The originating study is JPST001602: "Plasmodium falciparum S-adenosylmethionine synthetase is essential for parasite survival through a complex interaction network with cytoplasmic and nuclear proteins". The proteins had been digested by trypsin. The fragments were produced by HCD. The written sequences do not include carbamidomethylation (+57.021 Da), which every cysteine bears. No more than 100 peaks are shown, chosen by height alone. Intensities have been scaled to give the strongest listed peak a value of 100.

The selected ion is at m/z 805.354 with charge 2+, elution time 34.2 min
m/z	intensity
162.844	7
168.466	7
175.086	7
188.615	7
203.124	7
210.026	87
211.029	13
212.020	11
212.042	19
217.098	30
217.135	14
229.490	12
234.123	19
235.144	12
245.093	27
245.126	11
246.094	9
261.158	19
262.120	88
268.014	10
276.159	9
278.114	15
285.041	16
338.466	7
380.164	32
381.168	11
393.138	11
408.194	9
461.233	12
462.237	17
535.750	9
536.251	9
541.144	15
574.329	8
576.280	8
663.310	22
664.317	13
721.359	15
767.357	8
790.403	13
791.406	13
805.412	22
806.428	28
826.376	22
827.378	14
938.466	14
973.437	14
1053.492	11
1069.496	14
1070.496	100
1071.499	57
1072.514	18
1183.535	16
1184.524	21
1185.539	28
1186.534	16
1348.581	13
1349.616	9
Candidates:
1. FNYDPFYSNWEK (0.99)
Modified residues: none; Chemical formula: C78H96N16O22; Calculated monoisotopic mass: 1608.6885 Da; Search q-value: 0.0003; Stretches of unproven order: F1-N2, E11-K12
Ion assignments: 276.159 -> y2+, 462.237 -> y3+, 576.280 -> y4+, 663.310 -> y5+, 826.376 -> y6+, 973.437 -> y7+, 1070.496 -> y8+, 535.750 -> y8++, 1185.539 -> y9+, 1348.581 -> y10+, 262.120 -> b2+, 1053.492 -> y8-NH3+, 245.093 -> b2-NH3+, 234.123 -> a2+, 278.114 -> NY internal, 408.194 -> PFY internal, 246.094 -> b2-NH3+ isotope, 536.251 -> y8++ isotope, 664.317 -> y5+ isotope, 827.378 -> y6+ isotope, 1071.499 -> y8+ isotope, 1186.534 -> y9+ isotope